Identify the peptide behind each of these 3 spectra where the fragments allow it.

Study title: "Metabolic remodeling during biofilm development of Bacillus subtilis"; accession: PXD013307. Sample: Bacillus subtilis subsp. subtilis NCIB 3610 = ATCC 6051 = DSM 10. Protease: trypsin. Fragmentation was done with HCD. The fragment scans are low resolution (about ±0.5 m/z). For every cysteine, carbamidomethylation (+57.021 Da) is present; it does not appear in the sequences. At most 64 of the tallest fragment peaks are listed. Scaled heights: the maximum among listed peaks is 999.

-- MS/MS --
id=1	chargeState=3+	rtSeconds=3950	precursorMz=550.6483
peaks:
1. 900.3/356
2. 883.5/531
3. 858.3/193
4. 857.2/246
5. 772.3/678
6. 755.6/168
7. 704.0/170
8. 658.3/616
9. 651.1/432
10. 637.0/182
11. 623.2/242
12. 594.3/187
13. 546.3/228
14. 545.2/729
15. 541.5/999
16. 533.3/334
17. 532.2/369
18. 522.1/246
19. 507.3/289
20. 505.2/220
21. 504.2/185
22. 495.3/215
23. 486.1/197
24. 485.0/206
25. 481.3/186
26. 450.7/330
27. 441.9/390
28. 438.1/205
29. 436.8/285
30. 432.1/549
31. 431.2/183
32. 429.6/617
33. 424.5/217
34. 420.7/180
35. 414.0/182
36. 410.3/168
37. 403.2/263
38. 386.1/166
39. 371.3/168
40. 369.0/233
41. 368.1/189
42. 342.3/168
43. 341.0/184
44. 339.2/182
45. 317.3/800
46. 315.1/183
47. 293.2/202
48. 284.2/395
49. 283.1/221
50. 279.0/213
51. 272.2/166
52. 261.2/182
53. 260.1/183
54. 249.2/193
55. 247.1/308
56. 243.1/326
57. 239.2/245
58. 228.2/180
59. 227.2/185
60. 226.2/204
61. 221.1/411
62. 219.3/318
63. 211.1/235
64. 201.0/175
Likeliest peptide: IAVFYGVQNLLDGLK
Chance of being right: 0.99
Marked peaks:
y(2): 260.1
y(3): 317.3
y(4): 432.1
y(5): 545.2
y(6): 658.3
y(7): 772.3
y(8): 900.3
y(8)++: 450.7
b(3): 284.2
b(4): 431.2
b(5): 594.3
b(6): 651.1
y(5) M+1: 546.3

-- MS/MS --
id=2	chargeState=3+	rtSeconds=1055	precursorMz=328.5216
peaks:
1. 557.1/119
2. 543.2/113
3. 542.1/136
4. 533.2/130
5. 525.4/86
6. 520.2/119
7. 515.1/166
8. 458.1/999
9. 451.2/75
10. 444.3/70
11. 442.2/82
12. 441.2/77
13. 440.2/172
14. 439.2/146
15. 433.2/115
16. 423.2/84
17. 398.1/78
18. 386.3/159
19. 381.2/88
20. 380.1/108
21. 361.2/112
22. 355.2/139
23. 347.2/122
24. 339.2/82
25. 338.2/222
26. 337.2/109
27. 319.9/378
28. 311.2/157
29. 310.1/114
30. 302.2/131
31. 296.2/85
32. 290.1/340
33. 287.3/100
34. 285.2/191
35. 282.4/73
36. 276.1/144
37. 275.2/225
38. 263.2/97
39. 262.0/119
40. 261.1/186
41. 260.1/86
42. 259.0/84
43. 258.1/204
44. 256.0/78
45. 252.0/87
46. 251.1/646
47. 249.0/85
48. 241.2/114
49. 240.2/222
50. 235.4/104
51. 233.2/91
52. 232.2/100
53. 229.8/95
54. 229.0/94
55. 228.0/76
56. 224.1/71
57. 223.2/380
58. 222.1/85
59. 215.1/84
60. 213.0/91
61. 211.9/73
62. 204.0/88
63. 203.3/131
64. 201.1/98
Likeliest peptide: HISIEEKK
Chance of being right: 0.75
Marked peaks:
y(2): 275.2
y(4): 533.2
b(2): 251.1
b(3): 338.2
b(4): 451.2
b(6)++: 355.2
a(2): 223.2

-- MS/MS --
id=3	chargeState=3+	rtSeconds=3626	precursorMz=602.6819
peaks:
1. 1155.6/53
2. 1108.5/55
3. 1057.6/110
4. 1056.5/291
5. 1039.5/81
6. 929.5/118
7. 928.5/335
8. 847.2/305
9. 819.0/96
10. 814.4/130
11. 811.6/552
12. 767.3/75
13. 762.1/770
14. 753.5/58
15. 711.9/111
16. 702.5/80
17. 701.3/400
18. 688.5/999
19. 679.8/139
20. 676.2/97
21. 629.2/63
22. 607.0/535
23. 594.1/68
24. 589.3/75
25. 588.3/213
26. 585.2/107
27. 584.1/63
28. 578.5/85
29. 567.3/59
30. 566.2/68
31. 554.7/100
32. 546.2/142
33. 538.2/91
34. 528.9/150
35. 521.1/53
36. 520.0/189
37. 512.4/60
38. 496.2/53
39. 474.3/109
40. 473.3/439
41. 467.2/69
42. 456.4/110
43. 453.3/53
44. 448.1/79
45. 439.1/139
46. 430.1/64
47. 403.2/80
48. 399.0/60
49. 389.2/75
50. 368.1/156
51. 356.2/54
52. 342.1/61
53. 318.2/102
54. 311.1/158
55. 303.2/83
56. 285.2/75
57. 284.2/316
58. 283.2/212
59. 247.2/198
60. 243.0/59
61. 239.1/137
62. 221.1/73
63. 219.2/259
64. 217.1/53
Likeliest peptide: IAVFYGVQNLLDGLKR
Chance of being right: 0.99
Marked peaks:
y(2): 303.2
y(4): 473.3
y(5): 588.3
y(6): 701.3
y(7): 814.4
y(8): 928.5
y(9): 1056.5
y(9)++: 528.9
y(10): 1155.6
y(10)++: 578.5
y(11)++: 607.0
y(12)++: 688.5
y(13)++: 762.1
y(14)++: 811.6
y(15)++: 847.2
b(3): 284.2
b(5): 594.1
y(9)-NH3: 1039.5
a(4): 403.2
a(5): 566.2
y(12)-NH3++ or y(12)-H2O++: 679.8
y(4) M+1: 474.3
y(5) M+1: 589.3
y(6) M+1: 702.5
y(8) M+1: 929.5
y(9) M+1: 1057.6